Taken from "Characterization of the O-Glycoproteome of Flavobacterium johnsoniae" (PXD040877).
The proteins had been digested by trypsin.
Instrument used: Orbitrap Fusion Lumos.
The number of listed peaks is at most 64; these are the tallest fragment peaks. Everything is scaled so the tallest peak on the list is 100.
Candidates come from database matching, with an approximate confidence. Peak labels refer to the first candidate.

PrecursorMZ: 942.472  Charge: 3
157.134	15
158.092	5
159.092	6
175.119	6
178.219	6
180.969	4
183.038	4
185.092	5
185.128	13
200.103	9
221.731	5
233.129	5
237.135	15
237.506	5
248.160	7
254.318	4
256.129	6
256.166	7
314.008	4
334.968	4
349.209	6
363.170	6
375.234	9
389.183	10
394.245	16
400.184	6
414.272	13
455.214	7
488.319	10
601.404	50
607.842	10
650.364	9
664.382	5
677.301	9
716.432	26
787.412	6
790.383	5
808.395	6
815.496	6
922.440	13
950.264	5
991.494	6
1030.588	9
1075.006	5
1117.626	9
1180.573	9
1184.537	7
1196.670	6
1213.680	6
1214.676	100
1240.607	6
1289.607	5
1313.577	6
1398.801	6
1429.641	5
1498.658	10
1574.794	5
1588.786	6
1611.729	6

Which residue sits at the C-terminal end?
That is arginine (R).

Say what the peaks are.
{"175.119": "y1", "375.234": "y3", "488.319": "y4", "601.404": "y5", "716.432": "y6", "815.496": "y7", "1030.588": "y9", "1117.626": "y10", "1214.676": "y11", "607.842": "y11 2+", "664.382": "y12 2+", "1398.801": "y13", "237.135": "b2", "808.395": "b8", "922.440": "b9", "1184.537": "b11", "1313.577": "b12", "1498.658": "b14", "1611.729": "b15", "158.092": "y1-NH3", "1196.670": "y11-H2O", "677.301": "b7-H2O", "790.383": "b8-H2O", "157.134": "internal-AL-CO", "185.092": "internal-PS", "185.128": "internal-AL", "400.184": "internal-PSSQ"}

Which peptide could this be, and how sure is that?
#1 VHNGEASLNFDENALPSSQVN[Deamidated]LILSR	very high

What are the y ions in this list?
y1, y3, y4, y5, y6, y7, y9, y10, y11, y12 and y13.